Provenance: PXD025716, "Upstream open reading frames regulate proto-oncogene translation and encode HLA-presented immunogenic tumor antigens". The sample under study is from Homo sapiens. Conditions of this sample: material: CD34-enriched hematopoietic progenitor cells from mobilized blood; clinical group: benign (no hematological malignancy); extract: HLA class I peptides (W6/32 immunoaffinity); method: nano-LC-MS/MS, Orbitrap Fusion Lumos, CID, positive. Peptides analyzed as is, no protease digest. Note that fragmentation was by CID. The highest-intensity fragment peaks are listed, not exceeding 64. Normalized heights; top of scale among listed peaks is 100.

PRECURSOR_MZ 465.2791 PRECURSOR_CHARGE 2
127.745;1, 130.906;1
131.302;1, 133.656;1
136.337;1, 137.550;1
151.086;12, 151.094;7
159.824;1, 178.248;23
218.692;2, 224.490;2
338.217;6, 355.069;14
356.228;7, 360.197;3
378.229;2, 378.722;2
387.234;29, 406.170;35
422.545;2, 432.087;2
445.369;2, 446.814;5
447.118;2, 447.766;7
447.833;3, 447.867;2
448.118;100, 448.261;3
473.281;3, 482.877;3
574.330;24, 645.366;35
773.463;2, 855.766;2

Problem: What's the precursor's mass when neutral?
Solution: The calculation (m/z − 1.00728) × 2 returns 928.544 Da.

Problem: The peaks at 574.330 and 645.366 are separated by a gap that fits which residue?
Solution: The gap amounts to 71.036; the matching residue is alanine (A) at residue mass 71.037.

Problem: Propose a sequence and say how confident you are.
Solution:
  GVKATLNAR, 0.99

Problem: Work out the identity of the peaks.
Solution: 338.217 [b4-H2O] | 356.228 [b4] | 360.197 [y3] | 378.722 [y7-NH3 2+] | 387.234 [y7 2+] | 473.281 [y4] | 574.330 [y5] | 645.366 [y6] | 773.463 [y7]

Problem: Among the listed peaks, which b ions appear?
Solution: b4.

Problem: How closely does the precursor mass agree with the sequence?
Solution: Error -1.9 ppm vs. calculated m/z 465.2800.